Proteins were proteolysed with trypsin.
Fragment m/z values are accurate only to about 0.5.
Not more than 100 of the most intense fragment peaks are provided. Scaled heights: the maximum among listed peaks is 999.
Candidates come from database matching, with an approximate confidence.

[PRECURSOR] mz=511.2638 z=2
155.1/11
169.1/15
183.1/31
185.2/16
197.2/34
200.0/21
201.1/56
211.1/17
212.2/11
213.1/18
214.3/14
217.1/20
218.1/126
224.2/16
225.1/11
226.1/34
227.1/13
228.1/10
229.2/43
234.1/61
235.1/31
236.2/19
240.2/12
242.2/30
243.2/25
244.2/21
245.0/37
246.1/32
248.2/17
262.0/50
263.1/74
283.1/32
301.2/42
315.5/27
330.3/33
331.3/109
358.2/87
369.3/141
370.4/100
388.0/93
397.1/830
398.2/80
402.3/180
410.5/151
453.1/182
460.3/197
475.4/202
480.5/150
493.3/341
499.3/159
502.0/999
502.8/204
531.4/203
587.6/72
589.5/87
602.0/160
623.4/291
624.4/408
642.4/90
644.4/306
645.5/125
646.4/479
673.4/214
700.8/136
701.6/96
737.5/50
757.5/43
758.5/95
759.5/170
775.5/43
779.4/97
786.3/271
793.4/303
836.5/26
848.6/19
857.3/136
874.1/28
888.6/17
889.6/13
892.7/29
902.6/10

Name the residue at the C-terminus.
Lysine, symbol K.

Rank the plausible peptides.
EVFDEAIAK
Conf.: 0.99
Other candidates: -

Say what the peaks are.
502.0 parent-H2O++
397.1 y7++
646.4 y6
793.4 y7
673.4 b6-H2O
531.4 y5
402.3 y4
218.1 y2
331.3 y3
358.2 b3-H2O
229.2 b2
775.5 y7-H2O

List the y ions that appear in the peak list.
y2, y3, y4, y5, y6 and y7.

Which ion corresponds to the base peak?
The ion observed at m/z 502.0 is parent-H2O++. It represents the whole peptide after loss of water.